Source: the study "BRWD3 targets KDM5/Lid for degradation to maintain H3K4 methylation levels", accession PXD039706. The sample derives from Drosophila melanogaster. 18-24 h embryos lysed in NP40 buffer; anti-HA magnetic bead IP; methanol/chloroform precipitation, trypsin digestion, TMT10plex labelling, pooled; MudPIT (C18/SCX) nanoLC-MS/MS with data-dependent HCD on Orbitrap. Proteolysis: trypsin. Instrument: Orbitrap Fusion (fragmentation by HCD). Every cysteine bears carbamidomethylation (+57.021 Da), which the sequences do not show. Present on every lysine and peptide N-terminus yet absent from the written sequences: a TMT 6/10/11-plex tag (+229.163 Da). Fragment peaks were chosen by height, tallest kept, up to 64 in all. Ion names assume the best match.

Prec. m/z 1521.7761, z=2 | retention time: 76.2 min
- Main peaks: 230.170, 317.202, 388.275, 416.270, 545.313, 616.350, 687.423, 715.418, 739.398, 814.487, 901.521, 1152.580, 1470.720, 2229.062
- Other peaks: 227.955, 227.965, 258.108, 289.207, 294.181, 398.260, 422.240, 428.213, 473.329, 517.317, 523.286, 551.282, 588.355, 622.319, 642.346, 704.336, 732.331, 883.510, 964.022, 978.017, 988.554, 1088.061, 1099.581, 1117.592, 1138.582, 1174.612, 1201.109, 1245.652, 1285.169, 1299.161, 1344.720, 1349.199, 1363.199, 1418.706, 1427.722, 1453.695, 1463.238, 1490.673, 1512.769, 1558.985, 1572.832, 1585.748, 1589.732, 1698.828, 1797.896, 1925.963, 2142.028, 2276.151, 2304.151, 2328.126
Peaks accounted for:
| m/z | ion |
|---|---|
| 230.170 | whole tag |
| 258.108 | internal QE |
| 289.207 | a1 |
| 294.181 | internal PPV |
| 317.202 | b1 |
| 388.275 | a2 |
| 398.260 | b2-H2O |
| 416.270 | b2 |
| 422.240 | internal PPVQ |
| 428.213 | y4-H2O |
| 517.317 | a3 |
| 545.313 | b3 |
| 551.282 | internal PPVQE |
| 588.355 | a4 |
| 616.350 | b4 |
| 622.319 | internal PPVQEA |
| 642.346 | y6 |
| 687.423 | a5 |
| 715.418 | b5 |
| 739.398 | y7 |
| 814.487 | b6 |
| 883.510 | b7-H2O |
| 901.521 | b7 |
| 978.017 | b17++ |
| 988.554 | b8 |
| 1088.061 | b19++ |
| 1099.581 | b9-H2O |
| 1117.592 | b9 |
| 1152.580 | b20++ |
| 1174.612 | b10 |
| 1201.109 | b21++ |
| 1245.652 | b11 |
| 1299.161 | b23++ |
| 1344.720 | b12 |
| 1363.199 | b24++ |
| 1418.706 | b25-H2O++ |
| 1427.722 | b25++ |
| 1453.695 | y13-NH3 |
| 1463.238 | b26++ |
| 1470.720 | y13 |
| 1512.769 | p-H2O++ |
| 1572.832 | b14 |
| 1585.748 | y14 |
| 1698.828 | y15 |
| 1797.896 | y16 |
| 1925.963 | y18 |
| 2142.028 | y20 |
| 2229.062 | y21 |
| 2276.151 | a20 |
| 2304.151 | b20 |
| 2328.126 | y22 |
Peptide: SVEAVVSSEGAVIDRPEGYEPPVQEAV [confident]
Modifications: only the fixed ones
Chemical formula: C130[13C]4H213N32[15N]O47
Error: -0.6 ppm
Backbone bonds with an ion: 22 of 26
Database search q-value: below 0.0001
Protein's organism: Drosophila melanogaster
Observed mass: 3041.538 Da
Stretches of unproven order: R15-E17, G18-Y19, P22-V23